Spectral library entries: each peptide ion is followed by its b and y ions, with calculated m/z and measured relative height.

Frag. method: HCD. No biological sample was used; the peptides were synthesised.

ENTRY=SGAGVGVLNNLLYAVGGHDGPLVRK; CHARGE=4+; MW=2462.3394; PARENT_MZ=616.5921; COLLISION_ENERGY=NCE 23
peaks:
145.061 -- 3 [b2] | 216.098 -- 5 [b3] | 273.119 -- 6 [b4] | 335.224 -- 2 [y6++] | 372.188 -- 20 [b5] | 402.563 -- 1 [y12+++] | 429.209 -- 2 [b6] | 456.918 -- 12 [y13+++] |
489.778 -- 2 [y9++] | 494.612 -- 3 [y14+++] | 518.288 -- 19 [y10++] | 528.278 -- 8 [b7] | 567.823 -- 21 [y11++] | 570.321 -- 1 [y16+++] | 603.341 -- 37 [y12++] | 608.336 -- 9 [y17+++] |
641.362 -- 4 [b8] | 646.030 -- 19 [y18+++] | 669.441 -- 4 [y6] | 679.053 -- 4 [y19+++] | 684.873 -- 100 [y13++] | 698.060 -- 24 [y20+++] | 731.083 -- 6 [y21+++] | 741.415 -- 56 [y14++] |
750.090 -- 8 [y22+++] | 755.405 -- 3 [b9] | 773.769 -- 2 [y23+++] | 797.957 -- 11 [y15++] | 854.978 -- 7 [y16++] | 869.448 -- 19 [b10] | 912.000 -- 11 [y17++] | 968.542 -- 7 [y18++] |
982.532 -- 15 [b11] | 1046.587 -- 1 [y20++] | 1095.616 -- 6 [b12]
//

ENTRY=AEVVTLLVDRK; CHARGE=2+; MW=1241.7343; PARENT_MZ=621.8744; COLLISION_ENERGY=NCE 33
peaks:
147.113 -- 96 [y1] | 201.087 -- 92 [b2] | 300.155 -- 90 [b3] | 303.214 -- 20 [y2] | 418.241 -- 13 [y3] | 472.300 -- 27 [y8++] | 500.271 -- 13 [b5] | 517.309 -- 46 [y4] |
521.835 -- 13 [y9++] | 630.393 -- 48 [y5] | 743.477 -- 35 [y6] | 844.525 -- 100 [y7] | 943.594 -- 58 [y8] | 1042.662 -- 19 [y9]
//

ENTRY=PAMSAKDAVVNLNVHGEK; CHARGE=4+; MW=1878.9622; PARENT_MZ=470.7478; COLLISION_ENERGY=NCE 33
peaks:
147.113 -- 24 [y1] | 167.092 -- 1 [y3++] | 169.097 -- 36 [b2] | 235.622 -- 4 [y4++] | 276.155 -- 4 [y2] | 285.156 -- 5 [y5++] | 293.655 -- 2 [b6++] | 300.138 -- 5 [b3] |
333.177 -- 24 [y3] | 337.186 -- 1 [y9+++] | 342.177 -- 4 [y6++] | 351.168 -- 13 [b7++] | 386.687 -- 13 [b8++] | 398.719 -- 7 [y7++] | 436.221 -- 15 [b9++] | 455.741 -- 12 [y8++] |
458.207 -- 6 [b5] | 470.236 -- 100 [y4] | 485.755 -- 4 [b10++] | 505.275 -- 16 [y9++] | 527.618 -- 2 [y15+++] | 542.776 -- 10 [b11++] | 554.809 -- 6 [y10++] | 569.304 -- 16 [y5] |
571.298 -- 7 [y16+++] | 586.302 -- 7 [b6] | 590.328 -- 4 [y11++] | 594.977 -- 4 [y17+++] | 599.318 -- 5 [b12++] | 647.841 -- 3 [y12++] | 683.347 -- 26 [y6] | 772.366 -- 6 [b8] |
790.923 -- 4 [y15++] | 796.431 -- 13 [y7] | 871.434 -- 6 [b9] | 910.474 -- 15 [y8] | 970.503 -- 3 [b10] | 1009.543 -- 6 [y9] | 1084.546 -- 2 [b11]
//

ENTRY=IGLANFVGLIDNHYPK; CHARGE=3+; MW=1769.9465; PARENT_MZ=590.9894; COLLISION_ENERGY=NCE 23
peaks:
147.113 -- 1 [y1] | 171.113 -- 19 [b2] | 244.166 -- 6 [y2] | 284.197 -- 12 [b3] | 329.669 -- 2 [y5++] | 355.234 -- 4 [b4] | 387.182 -- 1 [y6++] | 407.229 -- 3 [y3] |
443.725 -- 3 [y7++] | 500.267 -- 1 [y8++] | 528.777 -- 7 [y9++] | 578.311 -- 14 [y10++] | 616.345 -- 2 [b6] | 651.846 -- 10 [y11++] | 658.331 -- 2 [y5] | 708.867 -- 30 [y12++] |
744.386 -- 53 [y13++] | 764.401 -- 2 [b14++] | 772.435 -- 4 [b8] | 800.928 -- 34 [y14++] | 829.438 -- 100 [y15++] | 885.519 -- 2 [b9] | 886.442 -- 3 [y7] | 1056.547 -- 5 [y9] |
1155.616 -- 1 [y10]
//

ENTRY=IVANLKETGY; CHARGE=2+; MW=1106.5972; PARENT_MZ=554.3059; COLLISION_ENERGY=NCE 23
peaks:
182.081 -- 23 [y1] | 213.160 -- 100 [b2] | 239.103 -- 15 [y2] | 284.197 -- 14 [b3] | 340.150 -- 4 [y3] | 398.240 -- 6 [b4] | 412.711 -- 1 [y7++] | 435.258 -- 1 [b8++] |
448.230 -- 5 [y8++] | 463.769 -- 1 [b9++] | 469.193 -- 1 [y4] | 497.764 -- 5 [y9++] | 511.324 -- 4 [b5] | 597.288 -- 11 [y5] | 710.372 -- 5 [y6] | 768.461 -- 2 [b7] |
824.415 -- 10 [y7] | 869.509 -- 4 [b8] | 895.452 -- 64 [y8] | 926.531 -- 3 [b9] | 994.520 -- 6 [y9]
//

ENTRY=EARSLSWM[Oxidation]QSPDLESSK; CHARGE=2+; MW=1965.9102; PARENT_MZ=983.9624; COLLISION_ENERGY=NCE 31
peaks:
147.113 -- 32 [y1] | 234.145 -- 49 [y2] | 321.177 -- 100 [y3] | 357.188 -- 15 [b3] | 444.220 -- 7 [b4] | 450.219 -- 45 [y4] | 489.229 -- 3 [b8++] | 557.304 -- 21 [b5] |
563.304 -- 64 [y5] | 596.774 -- 9 [b10++] | 644.336 -- 20 [b6] | 678.330 -- 7 [y6] | 702.814 -- 5 [b12++] | 759.356 -- 3 [b13++] | 775.383 -- 72 [y7] | 830.416 -- 33 [b7] |
862.415 -- 26 [y8] | 883.923 -- 2 [y15++] | 910.910 -- 3 [b16++] | 919.441 -- 9 [y16++] | 977.451 -- 18 [b8] | 990.474 -- 7 [y9] | 1105.510 -- 19 [b9] | 1137.509 -- 5 [y10] |
1192.542 -- 35 [b10] | 1323.589 -- 6 [y11] | 1404.621 -- 28 [b12] | 1410.621 -- 4 [y12] | 1517.705 -- 6 [b13] | 1646.748 -- 14 [b14] | 1733.780 -- 3 [b15] | 1820.812 -- 3 [b16]
//

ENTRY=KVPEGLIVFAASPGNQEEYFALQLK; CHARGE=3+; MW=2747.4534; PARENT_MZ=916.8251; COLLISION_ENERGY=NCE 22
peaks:
147.113 -- 2 [y1] | 228.171 -- 4 [b2] | 260.197 -- 5 [y2] | 388.255 -- 9 [y3] | 418.766 -- 1 [b8++] | 492.300 -- 4 [b9++] | 501.340 -- 5 [y4] | 527.818 -- 8 [b10++] |
563.337 -- 11 [b11++] | 572.377 -- 7 [y5] | 606.853 -- 11 [b12++] | 624.372 -- 2 [b6] | 634.830 -- 2 [y10++] | 683.890 -- 2 [b14++] | 691.851 -- 2 [y11++] | 719.445 -- 8 [y6] |
737.456 -- 6 [b7] | 740.912 -- 1 [b15++] | 768.888 -- 100 [y13++] | 804.941 -- 5 [b16++] | 812.404 -- 21 [y14++] | 836.524 -- 8 [b8] | 847.923 -- 2 [y15++] | 869.462 -- 5 [b17++] |
882.508 -- 7 [y7] | 933.983 -- 3 [b18++] | 956.976 -- 4 [y17++] | 983.592 -- 6 [b9] | 1011.551 -- 8 [y8] | 1054.630 -- 6 [b10] | 1089.049 -- 2 [b20++] | 1124.568 -- 3 [b21++] |
1125.667 -- 12 [b11] | 1140.594 -- 10 [y9] | 1212.699 -- 33 [b12] | 1261.152 -- 3 [y23++] | 1268.652 -- 4 [y10] | 1382.695 -- 2 [y11] | 1439.717 -- 3 [y12] | 1536.769 -- 19 [y13] |
1623.801 -- 2 [y14]
//

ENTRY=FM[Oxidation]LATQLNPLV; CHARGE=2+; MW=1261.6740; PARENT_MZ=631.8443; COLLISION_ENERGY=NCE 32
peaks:
118.086 -- 31 [y1] | 231.170 -- 44 [y2] | 295.111 -- 38 [b2] | 328.223 -- 100 [y3] | 408.195 -- 29 [b3] | 708.339 -- 64 [b6] | 821.423 -- 44 [b7] | 935.466 -- 79 [b8]
//

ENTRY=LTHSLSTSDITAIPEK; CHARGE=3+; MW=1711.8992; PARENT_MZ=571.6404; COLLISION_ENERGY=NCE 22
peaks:
147.113 -- 3 [y1] | 187.108 -- 1 [y3++] | 215.139 -- 3 [b2] | 276.155 -- 1 [y2] | 320.177 -- 1 [b6++] | 329.692 -- 17 [y6++] | 352.198 -- 1 [b3] | 370.701 -- 2 [b7++] |
373.208 -- 47 [y3] | 386.234 -- 11 [y7++] | 414.217 -- 2 [b8++] | 439.230 -- 1 [b4] | 443.748 -- 2 [y8++] | 471.730 -- 50 [b9++] | 486.292 -- 22 [y4] | 528.272 -- 17 [b10++] |
537.787 -- 1 [y10++] | 552.314 -- 4 [b5] | 557.329 -- 47 [y5] | 578.796 -- 26 [b11++] | 581.304 -- 1 [y11++] | 614.314 -- 8 [b12++] | 639.346 -- 4 [b6] | 658.377 -- 100 [y6] |
670.856 -- 3 [b13++] | 719.383 -- 1 [b14++] | 740.394 -- 3 [b7] | 749.891 -- 1 [y14++] | 771.461 -- 11 [y7] | 783.904 -- 1 [b15++] | 800.415 -- 1 [y15++] | 827.426 -- 3 [b8] |
886.488 -- 7 [y8] | 942.453 -- 44 [b9] | 973.520 -- 2 [y9] | 1055.537 -- 7 [b10] | 1074.568 -- 1 [y10] | 1227.622 -- 2 [b12] | 1340.706 -- 1 [b13]
//

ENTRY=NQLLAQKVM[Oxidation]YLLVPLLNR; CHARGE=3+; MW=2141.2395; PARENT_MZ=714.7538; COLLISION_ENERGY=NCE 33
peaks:
175.119 -- 5 [y1] | 243.109 -- 54 [b2] | 289.162 -- 3 [y2] | 306.695 -- 10 [y5++] | 356.193 -- 32 [b3] | 402.246 -- 5 [y3] | 469.277 -- 7 [b4] | 515.330 -- 5 [y4] |
521.789 -- 5 [b9++] | 603.321 -- 5 [b10++] | 612.383 -- 100 [y5] | 659.863 -- 2 [b11++] | 668.373 -- 4 [b6] | 711.451 -- 29 [y6] | 737.944 -- 8 [y12++] | 796.468 -- 1 [b7] |
801.974 -- 3 [y13++] | 824.535 -- 33 [y7] | 837.492 -- 10 [y14++] | 894.034 -- 9 [y15++] | 895.536 -- 3 [b8] | 937.619 -- 9 [y8] | 950.576 -- 9 [y16++] | 1042.571 -- 2 [b9] |
1100.683 -- 9 [y9] | 1205.635 -- 2 [b10] | 1247.718 -- 6 [y10] | 1318.719 -- 1 [b11] | 1346.786 -- 4 [y11] | 1474.881 -- 1 [y12]
//

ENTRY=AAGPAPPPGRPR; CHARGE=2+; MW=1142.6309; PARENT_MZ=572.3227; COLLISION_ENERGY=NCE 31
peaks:
175.119 -- 18 [y1] | 272.172 -- 14 [y2] | 297.156 -- 11 [b4] | 340.204 -- 26 [y6++] | 368.193 -- 16 [b5] | 388.730 -- 100 [y7++] | 472.775 -- 16 [y9++] | 501.286 -- 46 [y10++] |
536.804 -- 15 [y11++] | 679.400 -- 21 [y6] | 716.373 -- 10 [b9] | 776.453 -- 58 [y7]
//

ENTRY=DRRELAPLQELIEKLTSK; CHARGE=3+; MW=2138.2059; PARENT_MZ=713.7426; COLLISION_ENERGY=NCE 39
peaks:
147.113 -- 67 [y1] | 168.100 -- 4 [y3++] | 234.145 -- 74 [y2] | 279.143 -- 11 [b4++] | 335.193 -- 43 [y3] | 335.685 -- 8 [b5++] | 419.730 -- 14 [b7++] | 428.236 -- 5 [b3] |
448.277 -- 18 [y4] | 476.272 -- 15 [b8++] | 540.301 -- 30 [b9++] | 576.372 -- 9 [y5] | 604.823 -- 100 [b10++] | 661.365 -- 77 [b11++] | 705.414 -- 10 [y6] | 717.907 -- 37 [b12++] |
741.400 -- 5 [b6] | 782.428 -- 77 [b13++] | 818.498 -- 6 [y7] | 838.453 -- 13 [b7] | 846.476 -- 68 [b14++] | 903.018 -- 7 [b15++] | 1060.625 -- 5 [y9]
//